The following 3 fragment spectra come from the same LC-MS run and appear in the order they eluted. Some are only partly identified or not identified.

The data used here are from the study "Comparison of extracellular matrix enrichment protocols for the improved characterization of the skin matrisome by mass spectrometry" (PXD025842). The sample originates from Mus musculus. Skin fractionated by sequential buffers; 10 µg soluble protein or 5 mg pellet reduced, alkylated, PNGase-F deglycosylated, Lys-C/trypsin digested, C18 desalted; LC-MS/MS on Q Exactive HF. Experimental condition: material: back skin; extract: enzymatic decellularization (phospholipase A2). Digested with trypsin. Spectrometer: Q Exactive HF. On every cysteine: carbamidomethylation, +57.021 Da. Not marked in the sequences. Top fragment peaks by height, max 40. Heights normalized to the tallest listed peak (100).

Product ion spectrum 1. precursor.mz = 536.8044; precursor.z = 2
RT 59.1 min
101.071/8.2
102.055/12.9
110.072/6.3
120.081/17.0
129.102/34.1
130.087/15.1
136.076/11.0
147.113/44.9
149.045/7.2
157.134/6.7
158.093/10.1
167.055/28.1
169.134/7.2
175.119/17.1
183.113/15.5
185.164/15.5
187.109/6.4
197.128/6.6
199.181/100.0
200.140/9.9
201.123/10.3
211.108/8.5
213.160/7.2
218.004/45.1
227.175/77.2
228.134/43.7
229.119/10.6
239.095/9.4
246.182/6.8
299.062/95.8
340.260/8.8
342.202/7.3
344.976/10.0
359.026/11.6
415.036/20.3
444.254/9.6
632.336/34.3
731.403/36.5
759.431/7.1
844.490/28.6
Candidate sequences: {"LNIGDLQATK": "uncertain, 50%"}
Observed mass: 1071.594 Da
Peak assignments: immonium Q 101.071, y1-H2O 129.102, y1-NH3 130.087, y1 147.113, a2 200.140, b2-NH3 211.108, b2 228.134
Looks chimeric with: LLIVSTPTAR, charge 2, m/z 535.83; its peaks: y1 175.119, b2 227.175, b3 340.260, y4 444.254, y6 632.336, y7 731.403, y8 844.490

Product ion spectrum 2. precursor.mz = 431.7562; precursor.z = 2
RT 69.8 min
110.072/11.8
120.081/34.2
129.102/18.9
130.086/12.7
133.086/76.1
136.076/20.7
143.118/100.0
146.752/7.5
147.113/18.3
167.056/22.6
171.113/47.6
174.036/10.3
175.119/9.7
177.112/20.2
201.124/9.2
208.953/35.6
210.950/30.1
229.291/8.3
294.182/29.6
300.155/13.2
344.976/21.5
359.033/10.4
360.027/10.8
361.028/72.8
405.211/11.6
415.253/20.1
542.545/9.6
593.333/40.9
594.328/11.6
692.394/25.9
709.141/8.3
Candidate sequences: {"GLVGIEFK": "favoured, 80%"}
Observed mass: 861.498 Da
Peak assignments: immonium F 120.081, y1-H2O 129.102, y1-NH3 130.086, a2 143.118, y1 147.113, b2 171.113, y2 294.182, internal-GIE 300.155, y3-H2O 405.211, y5 593.333, y6 692.394

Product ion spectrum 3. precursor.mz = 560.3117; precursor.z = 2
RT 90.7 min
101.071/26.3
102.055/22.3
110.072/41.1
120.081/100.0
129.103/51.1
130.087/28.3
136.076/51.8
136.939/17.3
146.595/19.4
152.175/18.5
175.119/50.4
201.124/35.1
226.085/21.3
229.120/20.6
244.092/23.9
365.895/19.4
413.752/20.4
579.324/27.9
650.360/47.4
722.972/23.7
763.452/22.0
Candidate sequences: {"QDLLAYLQR": "probable, 95%"}
Share of listed intensity explained: 39%; Observed mass: 1118.609 Da
Peak assignments: a1 101.071, immonium Y 136.076, y1 175.119, b2-H2O 226.085, b2 244.092, y4 579.324, y5 650.360, y6 763.452